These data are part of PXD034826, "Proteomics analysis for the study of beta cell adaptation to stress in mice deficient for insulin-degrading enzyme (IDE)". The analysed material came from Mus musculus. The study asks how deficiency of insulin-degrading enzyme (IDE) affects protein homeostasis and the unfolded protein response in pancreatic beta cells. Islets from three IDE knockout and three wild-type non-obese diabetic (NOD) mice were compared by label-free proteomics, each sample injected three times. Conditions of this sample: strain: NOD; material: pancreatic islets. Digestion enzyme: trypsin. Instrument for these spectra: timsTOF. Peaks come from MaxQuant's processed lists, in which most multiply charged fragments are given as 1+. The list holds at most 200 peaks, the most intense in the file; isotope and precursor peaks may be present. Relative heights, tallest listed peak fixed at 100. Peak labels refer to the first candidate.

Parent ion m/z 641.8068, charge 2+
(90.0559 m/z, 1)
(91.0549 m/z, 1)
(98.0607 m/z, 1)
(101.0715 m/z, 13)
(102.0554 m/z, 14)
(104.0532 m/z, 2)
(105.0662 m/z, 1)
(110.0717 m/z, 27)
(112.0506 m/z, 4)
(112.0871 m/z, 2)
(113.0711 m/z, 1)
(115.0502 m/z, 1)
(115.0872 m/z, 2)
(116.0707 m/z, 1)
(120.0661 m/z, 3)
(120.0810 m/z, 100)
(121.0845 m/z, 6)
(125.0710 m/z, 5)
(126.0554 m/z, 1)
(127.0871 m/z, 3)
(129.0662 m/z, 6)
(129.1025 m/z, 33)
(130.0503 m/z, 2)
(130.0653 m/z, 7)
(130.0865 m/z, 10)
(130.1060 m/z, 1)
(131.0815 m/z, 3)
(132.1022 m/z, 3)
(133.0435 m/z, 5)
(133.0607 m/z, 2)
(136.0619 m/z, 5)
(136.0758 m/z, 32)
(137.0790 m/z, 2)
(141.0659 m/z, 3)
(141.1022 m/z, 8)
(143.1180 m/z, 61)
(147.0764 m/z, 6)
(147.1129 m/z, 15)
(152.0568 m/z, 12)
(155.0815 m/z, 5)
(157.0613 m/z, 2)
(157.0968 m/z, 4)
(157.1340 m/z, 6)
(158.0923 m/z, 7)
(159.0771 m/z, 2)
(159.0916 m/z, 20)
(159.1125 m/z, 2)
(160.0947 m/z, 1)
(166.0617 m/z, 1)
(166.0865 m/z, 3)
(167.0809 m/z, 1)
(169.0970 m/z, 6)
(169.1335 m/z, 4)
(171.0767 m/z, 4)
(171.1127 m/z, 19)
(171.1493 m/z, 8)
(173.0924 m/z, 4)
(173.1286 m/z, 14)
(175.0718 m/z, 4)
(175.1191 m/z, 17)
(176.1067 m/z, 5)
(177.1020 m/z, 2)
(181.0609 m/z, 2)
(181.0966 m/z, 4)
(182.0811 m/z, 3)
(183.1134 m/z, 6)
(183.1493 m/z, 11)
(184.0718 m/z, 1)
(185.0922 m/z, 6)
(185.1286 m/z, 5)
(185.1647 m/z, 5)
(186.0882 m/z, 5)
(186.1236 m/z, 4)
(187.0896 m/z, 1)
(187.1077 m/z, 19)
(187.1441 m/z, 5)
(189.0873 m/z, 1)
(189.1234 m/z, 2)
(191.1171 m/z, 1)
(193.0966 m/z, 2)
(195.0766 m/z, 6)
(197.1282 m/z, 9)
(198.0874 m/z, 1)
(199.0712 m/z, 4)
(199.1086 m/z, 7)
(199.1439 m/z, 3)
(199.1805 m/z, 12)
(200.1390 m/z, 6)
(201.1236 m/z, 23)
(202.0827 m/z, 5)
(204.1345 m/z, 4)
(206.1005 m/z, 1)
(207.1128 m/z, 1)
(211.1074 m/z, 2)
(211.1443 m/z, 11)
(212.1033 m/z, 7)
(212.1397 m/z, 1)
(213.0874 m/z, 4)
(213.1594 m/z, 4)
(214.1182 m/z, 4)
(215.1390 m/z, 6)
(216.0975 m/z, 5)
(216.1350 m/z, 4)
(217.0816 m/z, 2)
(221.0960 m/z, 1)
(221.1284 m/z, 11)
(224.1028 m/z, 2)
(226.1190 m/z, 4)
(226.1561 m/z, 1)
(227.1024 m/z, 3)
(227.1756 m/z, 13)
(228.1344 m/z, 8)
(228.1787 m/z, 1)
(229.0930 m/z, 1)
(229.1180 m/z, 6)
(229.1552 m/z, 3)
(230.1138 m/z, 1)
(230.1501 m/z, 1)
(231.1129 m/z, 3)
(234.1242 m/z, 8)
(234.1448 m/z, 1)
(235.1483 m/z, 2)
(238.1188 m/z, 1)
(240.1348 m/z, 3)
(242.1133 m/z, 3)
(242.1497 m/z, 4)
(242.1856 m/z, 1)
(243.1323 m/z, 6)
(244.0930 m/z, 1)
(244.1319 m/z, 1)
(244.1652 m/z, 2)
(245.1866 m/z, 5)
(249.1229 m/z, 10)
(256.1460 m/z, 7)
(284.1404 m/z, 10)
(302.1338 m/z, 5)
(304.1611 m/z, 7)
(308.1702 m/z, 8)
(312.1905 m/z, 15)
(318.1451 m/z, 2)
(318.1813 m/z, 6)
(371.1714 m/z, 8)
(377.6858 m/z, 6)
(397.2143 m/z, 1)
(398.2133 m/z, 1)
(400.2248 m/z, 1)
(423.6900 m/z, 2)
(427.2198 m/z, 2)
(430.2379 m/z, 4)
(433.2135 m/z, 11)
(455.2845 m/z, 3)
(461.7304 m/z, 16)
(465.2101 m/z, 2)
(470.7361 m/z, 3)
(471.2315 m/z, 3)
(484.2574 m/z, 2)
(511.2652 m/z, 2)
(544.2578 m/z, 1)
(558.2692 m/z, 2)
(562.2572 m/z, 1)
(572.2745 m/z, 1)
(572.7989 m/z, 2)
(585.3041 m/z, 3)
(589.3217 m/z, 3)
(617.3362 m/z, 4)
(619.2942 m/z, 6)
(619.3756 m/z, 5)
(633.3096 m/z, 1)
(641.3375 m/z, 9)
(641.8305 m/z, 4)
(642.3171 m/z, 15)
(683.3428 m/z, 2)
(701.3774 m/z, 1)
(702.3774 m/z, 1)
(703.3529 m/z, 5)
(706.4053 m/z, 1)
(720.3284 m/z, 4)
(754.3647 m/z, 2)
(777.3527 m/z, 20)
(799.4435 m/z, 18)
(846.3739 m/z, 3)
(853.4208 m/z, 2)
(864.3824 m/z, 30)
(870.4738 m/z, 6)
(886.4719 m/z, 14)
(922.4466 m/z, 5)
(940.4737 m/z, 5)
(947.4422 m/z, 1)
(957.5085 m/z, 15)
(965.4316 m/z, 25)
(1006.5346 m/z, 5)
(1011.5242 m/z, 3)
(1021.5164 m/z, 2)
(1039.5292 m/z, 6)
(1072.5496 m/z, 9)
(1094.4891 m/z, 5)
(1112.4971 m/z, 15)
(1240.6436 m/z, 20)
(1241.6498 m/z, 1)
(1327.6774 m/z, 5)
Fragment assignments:
y1 +R 175.1191
y2 +E 304.1611
y5 +TWE 720.3284
y6 +G 777.3527
y7 +S 864.3824
y8 +T 965.4316
y9 +F 1112.4971
b2 +GI 171.1127
b3 +F 318.1813
y1-NH3 158.0923
y7-H2O 846.3739
y7-H2O(2+) 423.6900
y9-H2O 1094.4891
a2 143.1180
imm. E 102.0554
imm. R-NH3 112.0871
imm. F 120.0810
imm. W 159.0916
imm. F M+1 121.0845
imm. W M+1 160.0947
Likeliest peptide: GIFTSGTWEER, very strong
Modifications: none
Chemical formula: C57H83N15O19
Monoisotopic mass: 1281.5990 Da
Precursor mass error: +0.1 ppm
Cleavages seen: 7 of 10
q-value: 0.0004
Organism: Mus musculus
Residues whose order the peaks leave open: G1-I2, T7-E9